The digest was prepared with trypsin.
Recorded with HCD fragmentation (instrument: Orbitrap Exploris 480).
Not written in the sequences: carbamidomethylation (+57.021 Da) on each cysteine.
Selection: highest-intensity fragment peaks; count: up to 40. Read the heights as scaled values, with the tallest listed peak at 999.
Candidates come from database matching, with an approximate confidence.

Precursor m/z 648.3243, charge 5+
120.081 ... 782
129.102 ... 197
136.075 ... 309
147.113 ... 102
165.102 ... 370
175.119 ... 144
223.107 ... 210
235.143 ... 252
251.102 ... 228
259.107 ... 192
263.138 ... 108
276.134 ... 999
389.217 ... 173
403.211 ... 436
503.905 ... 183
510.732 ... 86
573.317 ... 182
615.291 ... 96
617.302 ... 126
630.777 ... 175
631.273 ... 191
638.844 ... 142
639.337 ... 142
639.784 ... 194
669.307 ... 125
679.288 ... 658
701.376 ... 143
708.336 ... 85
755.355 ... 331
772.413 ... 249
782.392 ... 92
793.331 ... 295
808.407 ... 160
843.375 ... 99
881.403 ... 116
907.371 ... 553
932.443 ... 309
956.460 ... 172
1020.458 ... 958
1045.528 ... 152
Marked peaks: 175.119 (y1 +R), 669.307 (y6), 782.392 (y7 +L), 755.355 (y14²⁺), 503.905 (y14³⁺), 263.138 (b2 +YV), 808.407 (b15²⁺), 235.143 (a2), 136.075 (Y immonium)
Rank 1: YVEGAKPWGEKADIALPSATQNELNGDHAR - weak
Likely also present: FQLNNPMM[+15.9949]ER [z=2] - 276.134 (b2), 389.217 (b3), 617.302 (b5), 679.288 (y5), 793.331 (y6), 907.371 (y7), 1020.458 (y8)